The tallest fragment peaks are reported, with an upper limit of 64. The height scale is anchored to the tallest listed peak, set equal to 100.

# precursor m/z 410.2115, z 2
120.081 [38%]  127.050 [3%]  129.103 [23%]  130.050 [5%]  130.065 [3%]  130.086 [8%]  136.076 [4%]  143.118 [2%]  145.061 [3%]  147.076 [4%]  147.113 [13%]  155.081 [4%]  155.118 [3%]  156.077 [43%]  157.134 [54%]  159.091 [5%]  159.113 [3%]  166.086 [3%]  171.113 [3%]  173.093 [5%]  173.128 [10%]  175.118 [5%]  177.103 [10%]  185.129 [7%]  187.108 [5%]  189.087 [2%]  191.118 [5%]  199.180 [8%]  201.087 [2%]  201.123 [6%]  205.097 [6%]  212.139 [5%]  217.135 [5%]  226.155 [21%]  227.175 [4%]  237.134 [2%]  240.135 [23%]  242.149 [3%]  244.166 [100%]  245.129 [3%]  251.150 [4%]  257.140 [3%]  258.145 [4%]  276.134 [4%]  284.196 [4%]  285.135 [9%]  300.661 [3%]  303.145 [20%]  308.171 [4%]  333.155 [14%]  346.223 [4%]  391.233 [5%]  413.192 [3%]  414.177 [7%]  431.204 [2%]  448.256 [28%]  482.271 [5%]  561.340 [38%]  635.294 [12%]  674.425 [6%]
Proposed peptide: ALGFQFH
Assignment confidence: 95%
Bonds covered: 5 of 6; Protein: Mitochondrial import inner membrane translocase subunit TIM44 (Timm44, O35857); Position in protein: 360-366; Protein's organism: Mus musculus; Precursor neutral mass: 818.408 Da
Annotated peaks:
120.081 [38%](immonium F)  127.050 [3%](?)  129.103 [23%](?)  130.050 [5%](?)  130.065 [3%](?)  130.086 [8%](?)  136.076 [4%](?)  143.118 [2%](?)  145.061 [3%](?)  147.076 [4%](?)  147.113 [13%](?)  155.081 [4%](?)  155.118 [3%](?)  156.077 [43%](y1)  157.134 [54%](a2)  159.091 [5%](?)  159.113 [3%](?)  166.086 [3%](?)  171.113 [3%](?)  173.093 [5%](?)  173.128 [10%](?)  175.118 [5%](?)  177.103 [10%](?)  185.129 [7%](b2)  187.108 [5%](?)  189.087 [2%](?)  191.118 [5%](?)  199.180 [8%](?)  201.087 [2%](?)  201.123 [6%](?)  205.097 [6%](?)  212.139 [5%](?)  217.135 [5%](?)  226.155 [21%](?)  227.175 [4%](?)  237.134 [2%](?)  240.135 [23%](?)  242.149 [3%](b3)  244.166 [100%](?)  245.129 [3%](?)  251.150 [4%](?)  257.140 [3%](?)  258.145 [4%](?)  276.134 [4%](?)  284.196 [4%](?)  285.135 [9%](y2-H2O)  300.661 [3%](?)  303.145 [20%](y2)  308.171 [4%](?)  333.155 [14%](internal-GFQ)  346.223 [4%](?)  391.233 [5%](?)  413.192 [3%](y3-H2O)  414.177 [7%](y3-NH3)  431.204 [2%](y3)  448.256 [28%](?)  482.271 [5%](?)  561.340 [38%](?)  635.294 [12%](y5)  674.425 [6%](?)

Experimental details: The sample analysed here came from Mus musculus. Conditions of this sample: material: kidney mitochondrial membranes; genotype: wild type; health: healthy; time: age 4-5 weeks. The protease used was trypsin. Tandem mass spectra were obtained on Q Exactive HF by means of HCD fragmentation.